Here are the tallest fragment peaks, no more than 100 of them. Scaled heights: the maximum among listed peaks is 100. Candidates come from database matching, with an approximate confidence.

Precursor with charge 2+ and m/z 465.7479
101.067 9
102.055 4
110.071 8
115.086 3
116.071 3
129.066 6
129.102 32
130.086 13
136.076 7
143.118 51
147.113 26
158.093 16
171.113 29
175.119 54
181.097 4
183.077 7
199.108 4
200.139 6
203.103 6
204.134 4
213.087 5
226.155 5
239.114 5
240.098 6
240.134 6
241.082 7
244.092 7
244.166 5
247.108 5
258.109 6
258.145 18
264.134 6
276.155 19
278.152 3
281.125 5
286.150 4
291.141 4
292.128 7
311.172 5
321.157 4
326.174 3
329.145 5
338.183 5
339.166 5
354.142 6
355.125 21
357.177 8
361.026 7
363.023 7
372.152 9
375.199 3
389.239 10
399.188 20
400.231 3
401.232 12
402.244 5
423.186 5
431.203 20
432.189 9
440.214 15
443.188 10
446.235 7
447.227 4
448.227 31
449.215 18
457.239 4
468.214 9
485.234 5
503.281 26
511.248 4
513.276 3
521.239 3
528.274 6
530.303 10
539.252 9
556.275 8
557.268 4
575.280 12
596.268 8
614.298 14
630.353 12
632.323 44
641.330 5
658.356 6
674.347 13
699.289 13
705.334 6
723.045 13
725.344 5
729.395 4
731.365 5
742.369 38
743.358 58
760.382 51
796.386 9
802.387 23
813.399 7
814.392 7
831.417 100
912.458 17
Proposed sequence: VAQENIEK, probability 99%
Modified residues: none | Formula: C39H67N11O15 | Explained intensity: 49%
Ions assigned:
831.417 y(7)
743.358 y(6)-NH3
143.118 a(2)
760.382 y(6)
632.323 y(5)
742.369 y(6)-H2O
129.102 y(1)-H2O
171.113 b(2)
503.281 y(4)
147.113 y(1)
276.155 y(2)
258.145 y(2)-H2O
130.086 y(1)-NH3
443.188 internal AQEN
389.239 y(3)
372.152 internal QEN
357.177 internal ENI
244.092 internal EN
814.392 y(7)-NH3
240.098 internal QE-H2O
258.109 internal QE
354.142 internal QEN-H2O
485.234 internal QENI
329.145 internal AQE
339.166 internal ENI-H2O
457.239 precursor-NH3 2+
102.055 immonium E

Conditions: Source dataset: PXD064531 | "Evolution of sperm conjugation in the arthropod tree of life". Sample conditions: organism: Cuerna striata; material: spermatostyles (pooled from several males); extract: SDS-PAGE gel slice, in-gel tryptic digest; fraction: gel slice 4. The peptides come from proteins digested with trypsin. Which instrument? Orbitrap Fusion Lumos.